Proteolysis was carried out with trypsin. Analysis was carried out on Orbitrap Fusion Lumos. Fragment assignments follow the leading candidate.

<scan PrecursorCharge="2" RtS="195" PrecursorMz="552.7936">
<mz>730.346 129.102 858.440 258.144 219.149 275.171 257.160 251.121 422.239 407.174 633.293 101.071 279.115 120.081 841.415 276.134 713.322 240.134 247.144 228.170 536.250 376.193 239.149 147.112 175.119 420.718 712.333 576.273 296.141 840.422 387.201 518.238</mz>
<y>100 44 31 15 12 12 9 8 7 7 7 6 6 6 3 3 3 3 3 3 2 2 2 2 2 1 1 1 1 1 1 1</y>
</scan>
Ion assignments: 175.119: y1 | 376.193: y3 | 576.273: y5 | 633.293: y6 | 730.346: y7 | 858.440: y8 | 247.144: b2 | 712.333: y7-H2O | 713.322: y7-NH3 | 841.415: y8-NH3 | 420.718: y8-H2O 2+ | 219.149: a2 | 228.170: int. VK | 120.081: immonium F
Best hit: FVKPGAENSR
Conf.: 99%
Formula: C48H77N15O15
Explained intensity: 58%
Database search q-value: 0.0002
Observed mass: 1103.573 Da